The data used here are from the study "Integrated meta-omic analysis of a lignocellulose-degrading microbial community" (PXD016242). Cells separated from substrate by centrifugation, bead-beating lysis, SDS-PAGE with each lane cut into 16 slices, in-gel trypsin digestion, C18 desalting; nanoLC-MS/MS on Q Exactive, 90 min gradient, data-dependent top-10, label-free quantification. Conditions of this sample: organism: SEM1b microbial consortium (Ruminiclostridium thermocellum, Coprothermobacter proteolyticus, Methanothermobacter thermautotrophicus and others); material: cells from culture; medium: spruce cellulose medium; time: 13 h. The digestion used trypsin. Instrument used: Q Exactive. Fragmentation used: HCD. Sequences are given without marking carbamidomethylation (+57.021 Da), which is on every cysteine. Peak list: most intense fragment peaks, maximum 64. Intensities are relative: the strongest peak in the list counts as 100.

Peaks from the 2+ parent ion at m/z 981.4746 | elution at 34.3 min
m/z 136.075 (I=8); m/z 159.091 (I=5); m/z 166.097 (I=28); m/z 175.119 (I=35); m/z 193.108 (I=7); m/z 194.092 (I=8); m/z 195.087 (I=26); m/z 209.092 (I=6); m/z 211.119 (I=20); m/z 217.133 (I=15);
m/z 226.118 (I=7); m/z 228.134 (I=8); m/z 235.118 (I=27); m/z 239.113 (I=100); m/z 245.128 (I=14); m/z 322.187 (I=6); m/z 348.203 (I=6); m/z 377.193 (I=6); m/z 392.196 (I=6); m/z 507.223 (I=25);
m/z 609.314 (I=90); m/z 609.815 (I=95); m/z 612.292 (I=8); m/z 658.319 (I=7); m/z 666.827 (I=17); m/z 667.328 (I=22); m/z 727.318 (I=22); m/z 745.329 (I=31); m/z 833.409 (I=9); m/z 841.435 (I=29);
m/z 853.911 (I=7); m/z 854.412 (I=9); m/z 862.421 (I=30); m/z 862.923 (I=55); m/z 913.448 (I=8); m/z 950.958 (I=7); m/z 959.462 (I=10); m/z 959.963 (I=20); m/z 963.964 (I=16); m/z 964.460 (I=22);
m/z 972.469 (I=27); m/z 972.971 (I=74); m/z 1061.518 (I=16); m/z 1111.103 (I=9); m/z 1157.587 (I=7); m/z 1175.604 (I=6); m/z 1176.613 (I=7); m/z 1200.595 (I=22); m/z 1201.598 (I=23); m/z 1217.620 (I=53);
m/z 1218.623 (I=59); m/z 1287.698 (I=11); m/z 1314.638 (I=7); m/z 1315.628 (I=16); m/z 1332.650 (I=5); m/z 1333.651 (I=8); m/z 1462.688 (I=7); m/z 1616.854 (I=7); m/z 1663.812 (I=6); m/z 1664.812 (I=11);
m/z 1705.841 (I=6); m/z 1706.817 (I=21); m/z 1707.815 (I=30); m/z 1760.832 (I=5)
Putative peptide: HTPFFN(+0.98)GYRPQFFFR (90%)
Elemental formula: C97H124N24O21; Precursor mass error: -1.3 ppm; Matched intensity: 71%; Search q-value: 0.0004; Source protein: Elongation factor Tu (tuf, L7VVM9); Position in protein: 328-342; Stretches of unproven order: H1-T2, P3-F5, G7-R9, P10-F13
Fragment assignments:
immonium Y 136.075
y(1) 175.119
a(2) 211.119
internal PF-CO 217.133
internal PQ 226.118
b(2) 239.113
internal PF 245.128
y(2) 322.187
internal GYR 377.193
internal PFF 392.196
internal PFFN(+0.98) 507.223
y(9)²⁺ 609.314
y(9)²⁺ M+1 609.815
b(5)-H2O 612.292
y(10)-NH3²⁺ 658.319
y(10)²⁺ 666.827
internal PQFFF 667.328
b(6)-H2O 727.318
b(6) 745.329
y(6) 841.435
y(13)-NH3²⁺ 853.911
y(13)-NH3²⁺ M+1 854.412
y(13)²⁺ 862.421
y(13)²⁺ M+1 862.923
parent-H2O²⁺ 972.469
y(9)-NH3 1200.595
y(9)-NH3 M+1 1201.598
y(9) 1217.620
y(9) M+1 1218.623
y(10)-NH3 1315.628
y(10) 1332.650
y(10) M+1 1333.651
y(11)-NH3 1462.688
y(13)-NH3 1706.817
y(13)-NH3 M+1 1707.815